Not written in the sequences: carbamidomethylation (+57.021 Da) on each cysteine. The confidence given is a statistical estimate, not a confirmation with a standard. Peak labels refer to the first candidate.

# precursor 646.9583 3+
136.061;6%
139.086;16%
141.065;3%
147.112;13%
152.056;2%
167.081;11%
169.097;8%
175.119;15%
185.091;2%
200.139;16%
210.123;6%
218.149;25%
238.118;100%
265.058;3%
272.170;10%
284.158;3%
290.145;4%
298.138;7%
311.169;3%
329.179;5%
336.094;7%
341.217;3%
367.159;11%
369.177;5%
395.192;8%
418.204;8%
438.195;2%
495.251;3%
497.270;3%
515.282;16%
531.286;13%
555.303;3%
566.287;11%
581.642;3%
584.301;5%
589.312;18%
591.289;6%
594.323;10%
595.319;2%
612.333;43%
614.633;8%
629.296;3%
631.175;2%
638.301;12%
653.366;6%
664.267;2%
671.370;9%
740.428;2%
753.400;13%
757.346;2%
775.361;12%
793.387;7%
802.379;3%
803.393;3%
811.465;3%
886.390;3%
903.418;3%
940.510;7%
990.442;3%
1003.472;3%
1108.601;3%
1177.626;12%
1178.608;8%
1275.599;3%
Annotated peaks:
147.112: y1
218.149: y2
515.282: y5
612.333: y6
740.428: y7
811.465: y8
940.510: y9
1108.601: y11
1275.599: y12
638.301: y12^2
802.379: y15^2
591.289: y17^3
265.058: b2
336.094: b3
664.267: b6
200.139: y2-18
329.179: y3-18
497.270: y5-18
594.323: y6-18
1177.626: y12-98
589.312: y12-98^2
629.296: y12-18^2
653.366: y13-98^2
753.400: y15-98^2
793.387: y15-18^2
167.081: b2-98
238.118: b3-98
367.159: b4-98
438.195: b5-98
566.287: b6-98
169.097: int(PA)
298.138: int(PAE)
369.177: int(PAEA)
395.192: int(PPAE)
Peptide matches:
1. S(ph)PAEAKS(ph)PAEAKPPAEAK | 99%
Chemical formula: C77H129N21O33P2 | Monoisotopic mass: 1937.8537 Da | Cleavages seen: 12 of 17 | Protein match: Neurofilament heavy polypeptide (Nefh, P16884) | Location: 714-731 | Organism: Rattus norvegicus | Neutral mass: 1937.853 Da | Stretches of unproven order: E4-K6, P8-A9, P14-E16

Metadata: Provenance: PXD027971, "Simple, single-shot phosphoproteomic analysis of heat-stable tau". The study's record names Macaca mulatta and Rattus norvegicus. The sample was digested using trypsin. For these measurements the instrument was Q Exactive.